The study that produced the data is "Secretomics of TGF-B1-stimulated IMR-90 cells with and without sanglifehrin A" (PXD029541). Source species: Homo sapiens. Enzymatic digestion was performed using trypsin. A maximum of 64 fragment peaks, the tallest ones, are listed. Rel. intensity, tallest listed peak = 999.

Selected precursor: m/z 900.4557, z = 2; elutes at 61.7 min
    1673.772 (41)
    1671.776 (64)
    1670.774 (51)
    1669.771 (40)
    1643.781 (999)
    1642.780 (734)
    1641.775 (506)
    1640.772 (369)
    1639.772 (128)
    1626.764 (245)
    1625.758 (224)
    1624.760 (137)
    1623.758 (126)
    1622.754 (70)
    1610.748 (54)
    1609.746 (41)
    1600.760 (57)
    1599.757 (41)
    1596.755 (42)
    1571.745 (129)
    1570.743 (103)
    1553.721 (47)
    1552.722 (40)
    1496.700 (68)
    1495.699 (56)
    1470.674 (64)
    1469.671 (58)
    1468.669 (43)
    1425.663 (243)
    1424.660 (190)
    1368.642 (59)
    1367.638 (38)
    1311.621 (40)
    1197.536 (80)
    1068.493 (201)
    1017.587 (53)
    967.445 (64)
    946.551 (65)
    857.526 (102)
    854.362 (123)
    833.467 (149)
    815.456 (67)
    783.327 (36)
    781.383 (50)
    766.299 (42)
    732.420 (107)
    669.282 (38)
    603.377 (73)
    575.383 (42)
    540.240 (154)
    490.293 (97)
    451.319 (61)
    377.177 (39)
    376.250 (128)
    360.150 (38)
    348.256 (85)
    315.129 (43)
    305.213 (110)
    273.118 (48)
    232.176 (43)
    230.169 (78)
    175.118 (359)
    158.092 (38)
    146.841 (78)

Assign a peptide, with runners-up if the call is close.
[+304.2071]-AGGIETIANEYSDR
Confidence in the match: 0.99
Lower-ranked matches: nothing close

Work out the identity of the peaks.
175.118 [y1] | 377.177 [y3] | 540.240 [y4] | 669.282 [y5] | 783.327 [y6] | 854.362 [y7] | 967.445 [y8] | 1068.493 [y9] | 1197.536 [y10] | 1367.638 [y12] | 1424.660 [y13] | 376.250 [b1] | 490.293 [b3] | 603.377 [b4] | 732.420 [b5] | 833.467 [b6] | 946.551 [b7] | 1017.587 [b8] | 158.092 [y1-NH3] | 273.118 [y2-NH3] | 360.150 [y3-NH3] | 766.299 [y6-NH3] | 815.456 [b6-H2O] | 348.256 [a1] | 575.383 [a4] | 315.129 [int. ANE] | 305.213 [intact tag] | 1368.642 [y12 13C] | 1425.663 [y13 13C]

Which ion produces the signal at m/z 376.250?
The m/z 376.250 peak is b1, meaning the first residue (A), charge 1+.

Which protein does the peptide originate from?
Heat shock 70 kDa protein 4 (HSPA4, P34932), residues 20 to 33.

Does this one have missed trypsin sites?
No missed cleavages.